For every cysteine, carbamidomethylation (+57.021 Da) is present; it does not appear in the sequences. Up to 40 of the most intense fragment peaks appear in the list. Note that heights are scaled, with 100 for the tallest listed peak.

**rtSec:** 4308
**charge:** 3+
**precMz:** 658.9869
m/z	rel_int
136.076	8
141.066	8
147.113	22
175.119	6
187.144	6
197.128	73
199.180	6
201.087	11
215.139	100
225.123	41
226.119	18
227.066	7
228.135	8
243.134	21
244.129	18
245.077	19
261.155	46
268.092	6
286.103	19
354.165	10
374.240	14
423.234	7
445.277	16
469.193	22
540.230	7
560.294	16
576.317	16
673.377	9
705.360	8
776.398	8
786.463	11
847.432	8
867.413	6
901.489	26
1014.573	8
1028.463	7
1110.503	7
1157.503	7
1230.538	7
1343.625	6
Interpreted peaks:
* 147.113 = y1
* 261.155 = y2
* 374.240 = y3
* 445.277 = y4
* 576.317 = y5
* 705.360 = y6
* 776.398 = y7
* 847.432 = y8
* 243.134 = b2
* 244.129 = y2-NH3
* 225.123 = b2-H2O
* 354.165 = b3-H2O
* 469.193 = b4-H2O
* 540.230 = b5-H2O
* 1110.503 = b10-H2O
* 215.139 = a2
* 201.087 = internal AE
* 227.066 = internal ED-H2O
* 228.135 = internal LN
* 245.077 = internal ED
What it could be:
  ELEDAVDRAEAAEMALNK: 0.99
Mods: none
Molecular formula: C81H135N23O32S
Monoisotopic mass: 1973.9364 Da
Mass error: +1.2 ppm
Share of listed intensity explained: 61%
Bonds covered: 9 of 17
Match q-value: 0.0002
Precursor neutral mass: 1973.939 Da
Order not shown by the fragments: E1-L2, E3-E10

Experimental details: Protease used: trypsin. What were the spectra measured on? Q Exactive.